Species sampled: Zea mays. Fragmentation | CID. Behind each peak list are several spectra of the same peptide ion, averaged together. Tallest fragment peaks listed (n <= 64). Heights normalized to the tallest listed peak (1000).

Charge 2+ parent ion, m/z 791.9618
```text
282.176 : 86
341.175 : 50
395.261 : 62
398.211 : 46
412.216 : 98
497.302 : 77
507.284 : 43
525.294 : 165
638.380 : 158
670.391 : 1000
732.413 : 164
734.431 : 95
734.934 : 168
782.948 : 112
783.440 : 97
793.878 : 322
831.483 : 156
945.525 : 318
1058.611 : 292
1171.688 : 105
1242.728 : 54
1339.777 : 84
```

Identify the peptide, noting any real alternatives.
DKPAIINVNIGTTVK 99%

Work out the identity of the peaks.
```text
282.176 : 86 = int PAI
341.175 : 50 = b3+
395.261 : 62 = int PAII
398.211 : 46 = ?
412.216 : 98 = b4+
497.302 : 77 = a5+
507.284 : 43 = b5-H2O+
525.294 : 165 = b5+
638.380 : 158 = b6+
670.391 : 1000 = y13++
732.413 : 164 = y7+
734.431 : 95 = y14++
734.934 : 168 = y14++ isotope
782.948 : 112 = precursor-H2O++
783.440 : 97 = precursor-NH3++
793.878 : 322 = ?
831.483 : 156 = y8+
945.525 : 318 = y9+
1058.611 : 292 = y10+
1171.688 : 105 = y11+
1242.728 : 54 = y12+
1339.777 : 84 = y13+
```

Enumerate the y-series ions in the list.
y7, y8, y9, y10, y11, y12, y13 and y14.

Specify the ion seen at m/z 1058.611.
Ion y10+ is the peak at m/z 1058.611: the last 10 residues (INVNIGTTVK), charge 1+.

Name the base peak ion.
The peak at m/z 670.391 is assigned to y13++, which represents the last 13 residues (PAIINVNIGTTVK), charge 2+.